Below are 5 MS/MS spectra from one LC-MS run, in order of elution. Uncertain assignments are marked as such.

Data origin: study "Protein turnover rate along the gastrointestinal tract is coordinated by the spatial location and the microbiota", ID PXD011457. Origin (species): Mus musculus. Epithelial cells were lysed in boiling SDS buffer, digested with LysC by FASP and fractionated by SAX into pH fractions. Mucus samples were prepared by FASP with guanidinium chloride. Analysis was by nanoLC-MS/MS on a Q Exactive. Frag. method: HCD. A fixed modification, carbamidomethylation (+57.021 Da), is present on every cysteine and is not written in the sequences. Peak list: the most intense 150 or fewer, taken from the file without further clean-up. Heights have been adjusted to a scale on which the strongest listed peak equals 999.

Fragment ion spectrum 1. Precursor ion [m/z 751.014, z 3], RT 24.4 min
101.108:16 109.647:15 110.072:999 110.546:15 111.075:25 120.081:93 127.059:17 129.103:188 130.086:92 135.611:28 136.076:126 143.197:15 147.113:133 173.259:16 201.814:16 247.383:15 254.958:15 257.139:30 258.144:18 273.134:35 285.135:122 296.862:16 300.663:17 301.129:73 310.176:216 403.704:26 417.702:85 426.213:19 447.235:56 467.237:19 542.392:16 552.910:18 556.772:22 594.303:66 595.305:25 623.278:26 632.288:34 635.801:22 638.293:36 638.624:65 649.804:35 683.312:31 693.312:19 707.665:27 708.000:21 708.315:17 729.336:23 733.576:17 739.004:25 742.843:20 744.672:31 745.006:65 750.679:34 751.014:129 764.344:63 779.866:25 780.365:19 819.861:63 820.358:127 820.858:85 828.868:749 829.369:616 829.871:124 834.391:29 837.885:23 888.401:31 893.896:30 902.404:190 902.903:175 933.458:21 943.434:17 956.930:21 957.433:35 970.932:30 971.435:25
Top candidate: EARSRNHVCSTWGDFHYK as its M+1 isotope - highly likely, 90%
What each peak is: 147.113 [y1]; 310.176 [y2]; 447.235 [y3]; 594.303 [y4]; 707.665 [y17+++]; 300.663 [b5++]; 426.213 [b7++]; 649.804 [b11++]; 742.843 [b12++]; 828.868 [b14++]; 902.404 [b15++]; 970.932 [b16++]; 129.103 [y1-H2O]; 130.086 [y1-NH3]; 834.391 [b7-NH3]; 417.702 [b7-NH3++]; 933.458 [b8-NH3]; 467.237 [b8-NH3++]; 819.861 [b14-H2O++]; 820.358 [b14-NH3++]; 893.896 [b15-NH3++]; 744.672 [parent-H2O+++]; 745.006 [parent-NH3+++]; 750.679 [parent+++]; 257.139 [internal-FH-CO]; 273.134 [internal-HY-CO]; 285.135 [internal-FH]; 301.129 [internal-HY]; 101.108 [immonium K]; 110.072 [immonium H]; 120.081 [immonium F]; 136.076 [immonium Y]; 111.075 [immonium H M+1]; 595.305 [y4 M+1]; 708.000 [y17+++ M+1]; 751.014 [parent+++ M+1]; 820.858 [b14-NH3++ M+1]; 829.369 [b14++ M+1]; 829.871 [b14++ M+2]; 902.903 [b15++ M+1]; 971.435 [b16++ M+1]

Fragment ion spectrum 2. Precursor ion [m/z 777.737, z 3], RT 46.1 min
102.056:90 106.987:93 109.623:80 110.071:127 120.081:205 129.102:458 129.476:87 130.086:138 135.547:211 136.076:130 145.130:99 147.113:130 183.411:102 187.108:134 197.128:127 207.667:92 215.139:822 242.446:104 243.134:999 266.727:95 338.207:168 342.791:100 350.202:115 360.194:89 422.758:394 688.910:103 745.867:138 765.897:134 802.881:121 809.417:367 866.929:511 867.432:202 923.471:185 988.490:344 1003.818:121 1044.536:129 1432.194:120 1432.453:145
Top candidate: ELLELDSVETGGQDSVRQARK as its M+1 isotope - highly likely, 90%
What each peak is: 147.113 [y1]; 422.758 [y7++]; 765.897 [y14++]; 809.417 [y15++]; 866.929 [y16++]; 923.471 [y17++]; 1044.536 [y19++]; 243.134 [b2]; 129.102 [y1-H2O]; 130.086 [y1-NH3]; 338.207 [b3-H2O]; 102.056 [a1]; 215.139 [a2]; 187.108 [internal-SV]; 867.432 [y16++ M+1]

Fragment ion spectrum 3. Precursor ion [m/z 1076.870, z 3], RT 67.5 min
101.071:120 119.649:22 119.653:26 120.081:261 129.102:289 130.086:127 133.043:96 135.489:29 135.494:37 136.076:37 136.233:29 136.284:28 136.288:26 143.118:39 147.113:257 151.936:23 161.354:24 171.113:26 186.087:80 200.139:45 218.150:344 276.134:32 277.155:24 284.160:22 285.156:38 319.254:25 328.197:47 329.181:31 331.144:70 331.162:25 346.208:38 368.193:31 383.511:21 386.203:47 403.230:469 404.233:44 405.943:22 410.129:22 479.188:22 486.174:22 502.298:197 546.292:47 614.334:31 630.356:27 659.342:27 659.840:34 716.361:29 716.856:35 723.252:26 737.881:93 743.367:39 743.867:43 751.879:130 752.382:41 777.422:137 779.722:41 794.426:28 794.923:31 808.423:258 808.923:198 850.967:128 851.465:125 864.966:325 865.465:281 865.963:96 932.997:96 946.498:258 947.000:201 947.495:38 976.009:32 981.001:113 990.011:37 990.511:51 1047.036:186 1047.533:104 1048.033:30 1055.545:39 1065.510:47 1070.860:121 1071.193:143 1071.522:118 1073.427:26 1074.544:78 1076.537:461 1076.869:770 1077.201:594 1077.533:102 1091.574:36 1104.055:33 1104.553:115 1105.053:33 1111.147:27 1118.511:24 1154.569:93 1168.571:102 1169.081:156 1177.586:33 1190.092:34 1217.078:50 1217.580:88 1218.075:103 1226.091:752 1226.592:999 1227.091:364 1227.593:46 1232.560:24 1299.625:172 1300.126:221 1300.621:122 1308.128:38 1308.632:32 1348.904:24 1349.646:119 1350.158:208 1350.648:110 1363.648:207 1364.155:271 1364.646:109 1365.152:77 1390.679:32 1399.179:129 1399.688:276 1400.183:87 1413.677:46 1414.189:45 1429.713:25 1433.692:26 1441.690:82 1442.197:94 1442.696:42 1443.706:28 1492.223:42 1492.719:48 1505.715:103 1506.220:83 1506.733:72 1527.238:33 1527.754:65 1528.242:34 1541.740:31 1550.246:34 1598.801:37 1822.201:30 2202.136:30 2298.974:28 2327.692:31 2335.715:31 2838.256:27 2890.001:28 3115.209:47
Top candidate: GICFIRTSRPENAIIYSNNEDFQVGQAK as its M+1 isotope - almost certain, 99%
What each peak is: 147.113 [y1]; 218.150 [y2]; 346.208 [y3]; 403.230 [y4]; 502.298 [y5]; 630.356 [y6]; 777.422 [y7]; 171.113 [b2]; 331.144 [b3]; 1091.574 [b9]; 546.292 [b9++]; 659.342 [b11++]; 716.361 [b12++]; 751.879 [b13++]; 808.423 [b14++]; 864.966 [b15++]; 946.498 [b16++]; 990.011 [b17++]; 1047.036 [b18++]; 1104.055 [b19++]; 1168.571 [b20++]; 1226.091 [b21++]; 1299.625 [b22++]; 1363.648 [b23++]; 1441.690 [b25++]; 1505.715 [b26++]; 129.102 [y1-H2O]; 130.086 [y1-NH3]; 200.139 [y2-H2O]; 328.197 [y3-H2O]; 329.181 [y3-NH3]; 386.203 [y4-NH3]; 1118.511 [y10-NH3]; 1232.560 [y11-NH3]; 1074.544 [b9-NH3]; 743.367 [b13-NH3++]; 1598.801 [b14-NH3]; 981.001 [b17-H2O++]; 1217.078 [b21-H2O++]; 1217.580 [b21-NH3++]; 143.118 [a2]; 1070.860 [parent-NH3+++]; 1076.537 [parent+++]; 186.087 [internal-NA]; 276.134 [internal-FQ]; 277.155 [internal-IY]; 285.156 [internal-QVG]; 479.188 [internal-YSNN]; 101.071 [immonium Q]; 120.081 [immonium F]; 133.043 [immonium C(cam)]; 136.076 [immonium Y]; 404.233 [y4 M+1]; 659.840 [b11++ M+1]; 743.867 [b13-NH3++ M+1]; 752.382 [b13++ M+1]; 808.923 [b14++ M+1]; 865.465 [b15++ M+1]; 865.963 [b15++ M+2]; 947.000 [b16++ M+1]; 947.495 [b16++ M+2]; 990.511 [b17++ M+1]; 1047.533 [b18++ M+1]; 1048.033 [b18++ M+2]; 1071.193 [parent-NH3+++ M+1]; 1071.522 [parent-NH3+++ M+2]; 1076.869 [parent+++ M+1]; 1077.201 [parent+++ M+2]; 1077.533 [parent+++ M+3]; 1104.553 [b19++ M+1]; 1105.053 [b19++ M+2]; 1169.081 [b20++ M+1]; 1218.075 [b21-NH3++ M+1]; 1226.592 [b21++ M+1]; 1227.091 [b21++ M+2]; 1227.593 [b21++ M+3]; 1300.126 [b22++ M+1]; 1300.621 [b22++ M+2]; 1364.155 [b23++ M+1]; 1364.646 [b23++ M+2]; 1365.152 [b23++ M+3]; 1442.197 [b25++ M+1]; 1442.696 [b25++ M+2]; 1506.220 [b26++ M+1]; 1506.733 [b26++ M+2]

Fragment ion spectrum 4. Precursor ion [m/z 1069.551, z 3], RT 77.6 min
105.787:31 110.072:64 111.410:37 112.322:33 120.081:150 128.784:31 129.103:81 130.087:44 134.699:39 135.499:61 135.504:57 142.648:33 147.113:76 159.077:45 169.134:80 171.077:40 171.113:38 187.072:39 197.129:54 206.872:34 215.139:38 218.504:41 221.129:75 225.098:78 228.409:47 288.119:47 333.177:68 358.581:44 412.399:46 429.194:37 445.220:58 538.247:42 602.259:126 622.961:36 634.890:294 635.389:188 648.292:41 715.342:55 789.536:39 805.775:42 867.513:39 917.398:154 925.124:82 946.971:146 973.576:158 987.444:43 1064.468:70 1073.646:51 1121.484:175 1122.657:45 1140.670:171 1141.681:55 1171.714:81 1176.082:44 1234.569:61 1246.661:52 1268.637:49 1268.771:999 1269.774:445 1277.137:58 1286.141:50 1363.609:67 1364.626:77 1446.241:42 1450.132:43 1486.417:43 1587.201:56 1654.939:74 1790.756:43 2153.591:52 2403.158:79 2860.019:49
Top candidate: TFSHELSDFGLESTTGEVPVVAIRTAKGEK as its M+1 isotope - highly likely, 90%
What each peak is: 147.113 [y1]; 333.177 [y3]; 973.576 [y9]; 1171.714 [y11]; 1268.771 [y12]; 634.890 [y12++]; 1654.939 [y16]; 602.259 [b5]; 715.342 [b6]; 917.398 [b8]; 1064.468 [b9]; 1121.484 [b10]; 1234.569 [b11]; 1363.609 [b12]; 129.103 [y1-H2O]; 130.087 [y1-NH3]; 221.129 [a2]; 159.077 [internal-TG]; 169.134 [internal-VP-CO]; 171.113 [internal-GL]; 187.072 [internal-GE]; 197.129 [internal-VP]; 225.098 [internal-SH]; 288.119 [internal-TGE]; 110.072 [immonium H]; 120.081 [immonium F]; 635.389 [y12++ M+1]; 1269.774 [y12 M+1]

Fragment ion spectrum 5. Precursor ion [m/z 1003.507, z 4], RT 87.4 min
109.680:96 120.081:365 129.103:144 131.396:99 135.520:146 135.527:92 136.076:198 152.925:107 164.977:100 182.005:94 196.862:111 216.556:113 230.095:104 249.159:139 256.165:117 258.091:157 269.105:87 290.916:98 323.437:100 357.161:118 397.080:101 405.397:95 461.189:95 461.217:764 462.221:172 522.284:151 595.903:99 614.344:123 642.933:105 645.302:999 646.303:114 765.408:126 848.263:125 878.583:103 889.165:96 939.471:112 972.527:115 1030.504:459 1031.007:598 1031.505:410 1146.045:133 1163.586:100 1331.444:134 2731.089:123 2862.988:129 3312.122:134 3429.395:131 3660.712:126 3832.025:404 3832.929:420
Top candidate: YLPRVASGQALAAFCLTEPSSGSDVASIRSSAIPSPCGK as its M+3 isotope - about even, 60%
What each peak is: 461.217 [y4]; 645.302 [y6]; 765.408 [y15++]; 1030.504 [y21++]; 972.527 [b9]; 522.284 [b10++]; 614.344 [b12++]; 129.103 [y1-H2O]; 249.159 [a2]; 230.095 [internal-PC-CO]; 256.165 [internal-ALA]; 258.091 [internal-PC]; 120.081 [immonium F]; 136.076 [immonium Y]; 462.221 [y4 M+1]; 646.303 [y6 M+1]; 1031.007 [y21++ M+1]; 1031.505 [y21++ M+2]